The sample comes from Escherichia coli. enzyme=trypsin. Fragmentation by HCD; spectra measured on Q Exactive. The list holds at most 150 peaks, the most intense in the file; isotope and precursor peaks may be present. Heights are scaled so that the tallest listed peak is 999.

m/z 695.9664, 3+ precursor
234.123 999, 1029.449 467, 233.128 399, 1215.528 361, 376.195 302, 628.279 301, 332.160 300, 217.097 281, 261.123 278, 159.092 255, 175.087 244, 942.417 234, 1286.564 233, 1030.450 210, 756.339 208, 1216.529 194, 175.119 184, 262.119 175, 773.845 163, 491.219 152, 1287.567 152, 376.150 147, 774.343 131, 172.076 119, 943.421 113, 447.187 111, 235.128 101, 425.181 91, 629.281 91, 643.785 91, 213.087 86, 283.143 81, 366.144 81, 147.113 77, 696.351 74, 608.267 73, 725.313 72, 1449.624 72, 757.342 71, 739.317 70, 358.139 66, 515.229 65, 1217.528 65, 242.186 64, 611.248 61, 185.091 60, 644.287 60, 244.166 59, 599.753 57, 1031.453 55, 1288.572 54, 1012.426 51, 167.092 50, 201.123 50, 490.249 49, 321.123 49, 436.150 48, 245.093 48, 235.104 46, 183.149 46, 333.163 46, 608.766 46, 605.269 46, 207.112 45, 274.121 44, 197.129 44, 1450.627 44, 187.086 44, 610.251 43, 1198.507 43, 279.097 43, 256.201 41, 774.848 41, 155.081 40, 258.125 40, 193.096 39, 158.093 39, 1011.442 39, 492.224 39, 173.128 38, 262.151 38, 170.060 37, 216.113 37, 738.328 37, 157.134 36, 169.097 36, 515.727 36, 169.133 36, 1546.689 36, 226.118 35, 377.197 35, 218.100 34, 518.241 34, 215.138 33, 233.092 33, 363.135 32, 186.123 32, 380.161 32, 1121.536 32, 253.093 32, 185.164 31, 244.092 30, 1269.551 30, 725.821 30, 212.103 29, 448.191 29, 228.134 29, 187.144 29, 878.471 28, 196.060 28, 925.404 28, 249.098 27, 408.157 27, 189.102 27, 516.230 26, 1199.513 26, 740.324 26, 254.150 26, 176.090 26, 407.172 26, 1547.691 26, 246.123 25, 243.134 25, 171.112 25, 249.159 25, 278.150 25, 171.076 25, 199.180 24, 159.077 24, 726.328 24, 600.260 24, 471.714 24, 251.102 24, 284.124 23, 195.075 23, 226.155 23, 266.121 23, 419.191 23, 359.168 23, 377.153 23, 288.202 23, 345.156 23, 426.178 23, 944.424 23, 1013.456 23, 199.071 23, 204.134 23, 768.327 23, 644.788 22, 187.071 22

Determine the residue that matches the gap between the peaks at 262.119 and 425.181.
The observed gap, 163.062, agrees with the residue mass of tyrosine (Y), 163.063.

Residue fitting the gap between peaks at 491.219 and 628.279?
Difference 137.060, in line with histidine (H) (residue mass 137.059).

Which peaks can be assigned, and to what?
y1 (175.119), y2 (262.151), y3 (376.195), y4 (491.219), y5 (628.279), y6 (756.339), y7 (942.417), y7++ (471.714), y8 (1029.449), y8++ (515.229), y9 (1215.528), y9++ (608.267), y10 (1286.564), y10++ (643.785), y11 (1449.624), y11++ (725.313), y12 (1546.689), y12++ (773.845), b2 (262.119), b3 (425.181), y1-NH3 (158.093), y3-NH3 (359.168), y5-NH3 (611.248), y6-H2O (738.328), y6-NH3 (739.317), y8-H2O (1011.442), y8-NH3 (1012.426), y9-NH3 (1198.507), y9-NH3++ (599.753), b2-NH3 (245.093), b3-H2O (407.172), b3-NH3 (408.157), a2 (234.123), DP-CO internal (185.091), DP internal (213.087), PY-CO internal (233.128), YD-CO internal (251.102), HD internal (253.093), AW internal (258.125), PY internal (261.123), YD internal (279.097), PYA internal (332.160), AWS internal (345.156), YDP internal (376.150), DPYA internal (447.187), PYAW internal (518.241), PYAWS internal (605.269), immonium W (159.092), a2 isotope (235.128), PYA internal isotope (333.163), YDP internal isotope (377.153), y3 isotope (377.197), DPYA internal isotope (448.191), y4 isotope (492.224), y8++ isotope (515.727), y8++ 2nd isotope (516.230), y9-NH3++ isotope (600.260), y9++ isotope (608.766), y5 isotope (629.281), y10++ isotope (644.287), y10++ 2nd isotope (644.788), y11++ isotope (725.821), y11++ 2nd isotope (726.328), y6-NH3 isotope (740.324), y6 isotope (757.342), y12++ isotope (774.343), y12++ 2nd isotope (774.848), y7 isotope (943.421), y7 2nd isotope (944.424), y8 isotope (1030.450), y8 2nd isotope (1031.453), y9-NH3 isotope (1199.513), y9 isotope (1216.529), y9 2nd isotope (1217.528), y10 isotope (1287.567), y10 2nd isotope (1288.572), y11 isotope (1450.627), y12 isotope (1547.691)

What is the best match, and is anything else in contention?
NFYDPYAWSWQHDNSR
How sure: high

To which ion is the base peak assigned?
m/z 234.123 is a2: the first 2 residues (NF), charge 1+, minus CO.